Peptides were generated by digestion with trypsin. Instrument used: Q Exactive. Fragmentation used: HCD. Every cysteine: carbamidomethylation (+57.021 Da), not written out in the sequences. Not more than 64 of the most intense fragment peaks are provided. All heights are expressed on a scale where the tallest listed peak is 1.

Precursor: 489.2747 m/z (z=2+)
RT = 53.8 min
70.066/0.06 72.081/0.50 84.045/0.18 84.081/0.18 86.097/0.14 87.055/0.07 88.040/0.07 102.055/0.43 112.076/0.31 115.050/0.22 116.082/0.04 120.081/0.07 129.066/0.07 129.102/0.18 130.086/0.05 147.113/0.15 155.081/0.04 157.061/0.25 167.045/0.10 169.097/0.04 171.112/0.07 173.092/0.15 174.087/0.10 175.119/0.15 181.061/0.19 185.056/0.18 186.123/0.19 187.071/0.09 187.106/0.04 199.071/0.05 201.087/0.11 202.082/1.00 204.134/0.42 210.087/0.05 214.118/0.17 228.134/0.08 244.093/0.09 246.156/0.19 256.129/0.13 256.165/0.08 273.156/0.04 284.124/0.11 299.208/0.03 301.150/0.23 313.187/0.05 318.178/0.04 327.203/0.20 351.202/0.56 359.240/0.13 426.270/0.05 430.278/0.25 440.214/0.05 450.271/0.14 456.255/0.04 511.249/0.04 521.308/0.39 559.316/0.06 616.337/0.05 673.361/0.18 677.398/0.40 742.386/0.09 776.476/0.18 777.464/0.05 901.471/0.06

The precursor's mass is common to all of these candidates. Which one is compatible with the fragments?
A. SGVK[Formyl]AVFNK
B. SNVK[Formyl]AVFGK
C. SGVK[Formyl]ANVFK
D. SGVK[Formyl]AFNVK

Select B (SNVK[Formyl]AVFGK).

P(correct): 0.90
Assignments: {"b2": 202.082, "y3": 351.202, "imm V": 72.081, "y2": 204.134, "y6": 677.398, "y5": 521.308, "b3": 301.150, "int(VK[Formyl]A)": 327.203, "y2-H2O": 186.123, "y1-H2O": 129.102, "b2-NH3": 185.056, "imm K-NH3": 84.081, "int(NV)": 214.118, "y1": 147.113, "y4": 450.271, "b5-NH3^2+": 256.129, "b3-NH3": 284.124, "a2": 174.087, "int(K[Formyl]A)": 228.134, "int(VK[Formyl])": 256.165, "imm N": 87.055, "int(AV)": 171.112, "imm F": 120.081, "y1-NH3": 130.086, "int(VK[Formyl]AV)": 426.270, "b4-NH3": 440.214, "b5-NH3": 511.249, "y2-NH3": 187.106, "a3": 273.156}